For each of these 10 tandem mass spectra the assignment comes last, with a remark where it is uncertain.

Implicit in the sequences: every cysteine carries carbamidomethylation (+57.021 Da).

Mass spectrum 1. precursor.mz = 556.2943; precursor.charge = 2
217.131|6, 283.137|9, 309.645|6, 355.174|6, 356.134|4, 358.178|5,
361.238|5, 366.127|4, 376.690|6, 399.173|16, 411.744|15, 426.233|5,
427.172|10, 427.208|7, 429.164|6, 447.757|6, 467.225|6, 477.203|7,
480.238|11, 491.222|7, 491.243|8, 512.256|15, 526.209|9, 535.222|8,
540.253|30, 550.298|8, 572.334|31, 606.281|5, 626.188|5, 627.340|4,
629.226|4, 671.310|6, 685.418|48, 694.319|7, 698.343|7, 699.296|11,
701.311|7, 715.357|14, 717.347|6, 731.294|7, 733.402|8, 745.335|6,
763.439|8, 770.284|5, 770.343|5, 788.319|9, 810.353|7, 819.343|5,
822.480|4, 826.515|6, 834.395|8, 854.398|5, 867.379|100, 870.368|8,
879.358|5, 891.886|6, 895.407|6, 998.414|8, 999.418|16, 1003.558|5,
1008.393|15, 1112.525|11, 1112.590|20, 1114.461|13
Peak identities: y3 +TIK 361.238, y5 +PN 572.334, y6 +I 685.418, y7 +H 822.480, y7++ 411.744, b4 427.172, b5 +I 540.253, y9-NH3++ 512.256, b8-H2O 834.395, int(SMH) 356.134, int(IPNT) 426.233
ID: ASMHIPNTIK - probable, 90%
Matched intensity: 26% | Residues whose order the peaks leave open: A1-M3, P6-N7, T8-K10

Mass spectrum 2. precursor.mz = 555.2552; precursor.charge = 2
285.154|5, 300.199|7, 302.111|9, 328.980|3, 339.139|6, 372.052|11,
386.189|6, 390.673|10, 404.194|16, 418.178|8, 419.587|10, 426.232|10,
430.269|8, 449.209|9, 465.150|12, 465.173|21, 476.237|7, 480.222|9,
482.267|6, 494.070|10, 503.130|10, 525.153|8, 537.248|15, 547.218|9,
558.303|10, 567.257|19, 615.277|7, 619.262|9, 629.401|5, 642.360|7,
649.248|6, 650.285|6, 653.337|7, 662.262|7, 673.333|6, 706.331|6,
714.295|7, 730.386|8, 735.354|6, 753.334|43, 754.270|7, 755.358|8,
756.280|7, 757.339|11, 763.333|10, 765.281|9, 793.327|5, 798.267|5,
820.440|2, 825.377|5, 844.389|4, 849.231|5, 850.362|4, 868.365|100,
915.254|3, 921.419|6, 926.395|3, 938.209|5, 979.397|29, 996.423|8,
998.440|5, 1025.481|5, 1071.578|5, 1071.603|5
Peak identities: y3 +CPK 404.194, y4 +Y 567.257, y5 +W 753.334, y6 +D 868.365, y7 +Q 996.423, y6-H2O 850.362, y7-NH3 979.397, int(DWY) 465.173
ID: LQDWYCPK - secure, 99%
Matched intensity: 37% | Residues whose order the peaks leave open: C6-K8

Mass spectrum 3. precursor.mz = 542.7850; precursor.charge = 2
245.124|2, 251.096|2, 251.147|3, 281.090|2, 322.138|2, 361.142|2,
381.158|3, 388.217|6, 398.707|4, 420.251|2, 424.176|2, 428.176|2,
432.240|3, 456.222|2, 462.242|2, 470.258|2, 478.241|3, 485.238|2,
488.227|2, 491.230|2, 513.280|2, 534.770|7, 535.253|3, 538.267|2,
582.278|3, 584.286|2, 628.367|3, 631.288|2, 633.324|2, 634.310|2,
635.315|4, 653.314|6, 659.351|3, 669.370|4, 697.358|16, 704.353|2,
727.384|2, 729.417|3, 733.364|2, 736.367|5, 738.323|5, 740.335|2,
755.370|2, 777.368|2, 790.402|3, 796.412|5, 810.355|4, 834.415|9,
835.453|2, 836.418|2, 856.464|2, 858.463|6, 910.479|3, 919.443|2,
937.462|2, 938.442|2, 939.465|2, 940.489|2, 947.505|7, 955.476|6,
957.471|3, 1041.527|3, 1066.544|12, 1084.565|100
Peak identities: y4 432.240, y7 +TEA 733.364, y8 +T 834.415, y9 +L 947.505, b2 +HL 251.147, b5 +TTE 582.278, b6 +A 653.314, b9 +TPS 938.442, b6-H2O 635.315, b7-H2O 736.367
ID: HLTTEATPSK - probable, 90%
Matched intensity: 14% | Residues whose order the peaks leave open: T4-E5, T7-S9

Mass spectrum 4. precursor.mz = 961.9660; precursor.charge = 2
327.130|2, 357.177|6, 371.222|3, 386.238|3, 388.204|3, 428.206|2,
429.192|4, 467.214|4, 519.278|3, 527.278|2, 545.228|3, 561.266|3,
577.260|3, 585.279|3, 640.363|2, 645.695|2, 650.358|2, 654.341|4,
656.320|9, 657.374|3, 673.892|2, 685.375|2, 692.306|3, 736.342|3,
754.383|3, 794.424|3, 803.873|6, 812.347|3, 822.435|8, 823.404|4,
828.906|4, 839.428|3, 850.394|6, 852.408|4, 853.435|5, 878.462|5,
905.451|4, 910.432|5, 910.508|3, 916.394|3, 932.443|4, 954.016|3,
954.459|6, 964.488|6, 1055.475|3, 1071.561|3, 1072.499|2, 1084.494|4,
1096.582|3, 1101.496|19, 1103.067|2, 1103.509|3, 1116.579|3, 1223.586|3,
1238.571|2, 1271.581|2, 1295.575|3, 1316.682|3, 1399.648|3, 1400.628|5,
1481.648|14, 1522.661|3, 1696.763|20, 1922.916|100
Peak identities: y8 1101.496, y9 +H 1238.571, y10 +G 1295.575, y11 +W 1481.648, y13 +TN 1696.763, b6 685.375, b7 +H 822.435, y8-NH3 1084.494, a6 657.374
ID: ILTNWGHPEYTCIYR - probable, 90%
Matched intensity: 20% | Residues whose order the peaks leave open: T3-N4, P8-R15

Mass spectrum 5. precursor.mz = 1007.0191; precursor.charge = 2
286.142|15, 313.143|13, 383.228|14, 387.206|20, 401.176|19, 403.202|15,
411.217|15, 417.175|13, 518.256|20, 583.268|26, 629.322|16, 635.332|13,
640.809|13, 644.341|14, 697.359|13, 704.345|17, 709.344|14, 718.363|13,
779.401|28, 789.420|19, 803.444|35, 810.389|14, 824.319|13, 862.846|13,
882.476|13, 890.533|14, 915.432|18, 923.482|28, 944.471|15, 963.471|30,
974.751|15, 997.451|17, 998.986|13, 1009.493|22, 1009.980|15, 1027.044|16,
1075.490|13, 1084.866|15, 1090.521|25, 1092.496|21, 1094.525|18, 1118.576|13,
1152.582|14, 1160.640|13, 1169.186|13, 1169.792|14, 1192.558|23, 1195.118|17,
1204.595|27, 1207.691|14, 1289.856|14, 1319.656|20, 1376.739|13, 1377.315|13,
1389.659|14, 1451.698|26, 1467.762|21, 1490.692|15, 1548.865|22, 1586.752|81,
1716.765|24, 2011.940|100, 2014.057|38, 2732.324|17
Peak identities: y3 +DPR 387.206, y10 1192.558, y14 1586.752
ID: LLSLPPEAFEMPLTSDPR - uncertain, 60%

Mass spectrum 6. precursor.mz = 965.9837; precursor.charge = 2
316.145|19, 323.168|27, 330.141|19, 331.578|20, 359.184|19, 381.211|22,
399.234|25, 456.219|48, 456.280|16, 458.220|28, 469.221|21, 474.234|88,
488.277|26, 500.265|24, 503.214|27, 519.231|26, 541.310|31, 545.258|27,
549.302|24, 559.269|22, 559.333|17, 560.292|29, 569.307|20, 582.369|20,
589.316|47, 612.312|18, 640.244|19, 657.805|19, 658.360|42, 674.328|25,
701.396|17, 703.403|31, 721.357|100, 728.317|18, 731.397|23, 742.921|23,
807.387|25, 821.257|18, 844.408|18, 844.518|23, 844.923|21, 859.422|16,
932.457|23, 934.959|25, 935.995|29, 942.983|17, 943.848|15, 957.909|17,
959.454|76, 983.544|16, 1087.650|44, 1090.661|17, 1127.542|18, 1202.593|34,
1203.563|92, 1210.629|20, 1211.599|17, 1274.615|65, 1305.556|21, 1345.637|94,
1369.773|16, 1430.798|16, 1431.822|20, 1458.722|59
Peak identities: y7 721.357, y9 +TH 959.454, y11 +GW 1202.593, y16++ 844.408, b5 474.234, b7 +LA 658.360, y10-H2O 1127.542, b5-H2O 456.219, b6-H2O 569.307
ID: AATVMLAAGWTHSSPAGFR - probable, 90%
Matched intensity: 23% | Residues whose order the peaks leave open: A1-T3, V4-M5, L6-A7, G9-W10, T11-H12, S13-R19

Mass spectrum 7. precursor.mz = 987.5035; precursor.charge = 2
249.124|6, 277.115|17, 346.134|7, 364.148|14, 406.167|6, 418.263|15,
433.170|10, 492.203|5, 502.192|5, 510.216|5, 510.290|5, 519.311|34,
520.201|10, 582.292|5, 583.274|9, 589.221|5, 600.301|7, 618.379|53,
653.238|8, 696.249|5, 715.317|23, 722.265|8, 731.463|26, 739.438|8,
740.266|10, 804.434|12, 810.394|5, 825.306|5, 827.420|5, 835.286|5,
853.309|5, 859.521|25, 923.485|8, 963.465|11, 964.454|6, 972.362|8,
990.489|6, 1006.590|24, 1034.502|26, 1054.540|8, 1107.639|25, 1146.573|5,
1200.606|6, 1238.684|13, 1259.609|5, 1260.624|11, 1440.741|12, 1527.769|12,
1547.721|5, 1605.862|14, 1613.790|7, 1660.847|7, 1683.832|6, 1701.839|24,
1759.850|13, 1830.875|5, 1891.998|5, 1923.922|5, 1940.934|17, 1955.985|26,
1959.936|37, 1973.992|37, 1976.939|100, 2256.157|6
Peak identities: y8 963.465, y9 +A 1034.502, y17++ 923.485, b6 600.301, b8 +IN 827.420, y7-CH4SO 739.438, b6-H2O 582.292, b6-NH3 583.274, b8-NH3 810.394
ID: QSVIGDINIACPAM(ox)LDLK - probable, 90%
Matched intensity: 10% | Residues whose order the peaks leave open: S2-D6, I7-N8, C11-K18

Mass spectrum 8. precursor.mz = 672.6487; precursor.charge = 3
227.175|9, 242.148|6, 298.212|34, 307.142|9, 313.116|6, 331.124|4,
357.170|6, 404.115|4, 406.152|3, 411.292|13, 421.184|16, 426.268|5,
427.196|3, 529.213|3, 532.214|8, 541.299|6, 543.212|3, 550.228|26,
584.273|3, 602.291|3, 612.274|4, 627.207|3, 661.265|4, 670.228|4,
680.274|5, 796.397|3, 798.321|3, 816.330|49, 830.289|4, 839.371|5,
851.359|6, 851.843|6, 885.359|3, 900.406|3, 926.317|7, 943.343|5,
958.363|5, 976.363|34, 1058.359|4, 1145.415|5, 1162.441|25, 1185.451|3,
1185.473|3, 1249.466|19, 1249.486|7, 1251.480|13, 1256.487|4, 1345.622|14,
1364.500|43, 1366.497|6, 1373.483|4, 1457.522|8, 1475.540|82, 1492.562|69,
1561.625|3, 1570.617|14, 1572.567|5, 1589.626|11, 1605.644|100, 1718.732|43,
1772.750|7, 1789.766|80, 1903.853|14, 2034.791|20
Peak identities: y2 +CK 307.142, y3 +N 421.184, y4 +E 550.228, y6 +HE 816.330, y7 +C 976.363, y8 +W 1162.441, y9 +S 1249.466, y10 +D 1364.500, y11 +Q 1492.562, y12 +L 1605.644, y13 +L 1718.732, y14 +A 1789.766, b2 +LL 227.175, b3 +A 298.212, b4 +L 411.292, y4-H2O 532.214, y5-H2O 661.265, y6-H2O 798.321, y7-H2O 958.363, y8-NH3 1145.415, y11-NH3 1475.540, y13-NH3++ 851.359, y14-NH3 1772.750, int(LQ) 242.148, int(QDS-H2O) 313.116, int(QDS) 331.124, int(ALLQ) 426.268
ID: LLALLQDSWCHEENCK - secure, 99%
Matched intensity: 77% | Residues whose order the peaks leave open: H11-E12, C15-K16

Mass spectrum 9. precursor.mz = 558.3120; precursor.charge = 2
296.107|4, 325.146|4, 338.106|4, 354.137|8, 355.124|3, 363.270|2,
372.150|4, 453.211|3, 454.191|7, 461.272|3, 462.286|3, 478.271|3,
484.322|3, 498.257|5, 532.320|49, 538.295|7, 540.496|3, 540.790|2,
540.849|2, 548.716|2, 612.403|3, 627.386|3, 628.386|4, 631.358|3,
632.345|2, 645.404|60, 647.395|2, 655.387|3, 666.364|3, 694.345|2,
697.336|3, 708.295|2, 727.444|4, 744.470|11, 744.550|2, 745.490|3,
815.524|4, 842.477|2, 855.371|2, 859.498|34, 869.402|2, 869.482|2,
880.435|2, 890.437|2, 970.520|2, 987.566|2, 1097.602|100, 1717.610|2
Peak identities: y5 532.320, y6 +I 645.404, y7 +V 744.470, y8 +D 859.498, y9 +Q 987.566, b3 +QQD 372.150, y7-NH3 727.444, y8-NH3 842.477, b3-H2O 354.137, b3-NH3 355.124, b4-H2O 453.211, b4-NH3 454.191
ID: QQDVIASKAR - secure, 99%
Matched intensity: 49% | Residues whose order the peaks leave open: A6-R10

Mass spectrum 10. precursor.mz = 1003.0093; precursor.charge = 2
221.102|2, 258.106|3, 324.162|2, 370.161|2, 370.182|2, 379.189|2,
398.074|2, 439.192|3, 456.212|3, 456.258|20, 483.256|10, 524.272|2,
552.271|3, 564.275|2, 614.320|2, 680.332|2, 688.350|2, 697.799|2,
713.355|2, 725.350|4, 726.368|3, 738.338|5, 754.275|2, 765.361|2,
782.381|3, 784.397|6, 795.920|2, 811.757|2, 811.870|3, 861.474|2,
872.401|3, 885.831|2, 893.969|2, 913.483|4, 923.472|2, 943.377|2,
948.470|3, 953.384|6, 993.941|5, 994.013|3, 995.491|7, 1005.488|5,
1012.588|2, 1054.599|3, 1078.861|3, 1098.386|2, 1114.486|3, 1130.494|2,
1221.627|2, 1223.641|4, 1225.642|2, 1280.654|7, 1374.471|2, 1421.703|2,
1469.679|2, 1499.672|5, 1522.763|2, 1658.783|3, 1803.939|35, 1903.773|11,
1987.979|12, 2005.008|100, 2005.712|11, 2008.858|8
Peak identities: y4 456.258, y6 +QE 713.355, y7 +A 784.397, y11 1223.641, y12 +G 1280.654, y14 +NQ 1522.763, y17 +PAI 1803.939, b5 483.256, b8 +NQG 782.381, b12 1221.627, y17-NH3++ 893.969, b8-NH3 765.361, precursor-H2O++ 994.013, precursor 2005.008
ID: SNPAINQGPQTIAQEPPSR - probable, 90%
Matched intensity: 54% | Residues whose order the peaks leave open: S1-N2, P3-I5, N6-Q7, P9-I12, Q14-E15, P16-R19

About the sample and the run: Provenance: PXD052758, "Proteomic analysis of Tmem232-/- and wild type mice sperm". Origin (species): Mus musculus. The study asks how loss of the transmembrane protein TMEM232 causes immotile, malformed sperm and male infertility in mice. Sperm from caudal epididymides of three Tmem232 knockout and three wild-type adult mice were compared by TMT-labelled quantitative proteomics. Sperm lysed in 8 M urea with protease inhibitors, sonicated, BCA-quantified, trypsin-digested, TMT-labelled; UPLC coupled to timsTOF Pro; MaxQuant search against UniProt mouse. The protease used was trypsin. The instrument was timsTOF Pro. Where isotope peaks gave a fragment's charge, it was converted to its singly charged m/z.